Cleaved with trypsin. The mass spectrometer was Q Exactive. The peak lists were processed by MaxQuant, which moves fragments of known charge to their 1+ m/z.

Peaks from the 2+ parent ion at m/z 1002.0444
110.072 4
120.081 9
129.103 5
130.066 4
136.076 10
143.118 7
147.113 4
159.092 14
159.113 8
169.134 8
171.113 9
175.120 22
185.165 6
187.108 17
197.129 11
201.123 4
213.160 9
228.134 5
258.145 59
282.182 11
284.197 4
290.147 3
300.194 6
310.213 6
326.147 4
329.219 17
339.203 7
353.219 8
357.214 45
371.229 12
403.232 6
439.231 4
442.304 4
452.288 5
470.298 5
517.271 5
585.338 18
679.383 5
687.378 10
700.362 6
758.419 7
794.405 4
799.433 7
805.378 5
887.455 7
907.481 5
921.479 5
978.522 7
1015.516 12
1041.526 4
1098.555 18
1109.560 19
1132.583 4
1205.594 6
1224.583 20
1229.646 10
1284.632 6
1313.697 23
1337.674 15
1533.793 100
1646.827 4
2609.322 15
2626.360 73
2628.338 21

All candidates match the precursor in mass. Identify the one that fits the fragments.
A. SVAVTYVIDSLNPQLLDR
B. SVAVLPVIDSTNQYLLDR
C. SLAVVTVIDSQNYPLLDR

B, namely SVAVLPVIDSTNQYLLDR.

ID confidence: 0.99
Peak identities: imm. Y at 136.076, int. VA-CO at 143.118, a2 at 159.113, int. PV-CO at 169.134, int. VA at 171.113, y1 at 175.120, int. VL-CO at 185.165, b2 at 187.108, int. PV at 197.129, int. VL at 213.160, b3 at 258.145, int. AVL at 284.197, y2 at 290.147, int. VLP at 310.213, a4 at 329.219, b4-H2O at 339.203, b4 at 357.214, y3 at 403.232, a5 at 442.304, b5-H2O at 452.288, b5 at 470.298, y5 at 679.383, y7 at 921.479, y9 at 1109.560, y10 at 1224.583, y11 at 1337.674, y13 at 1533.793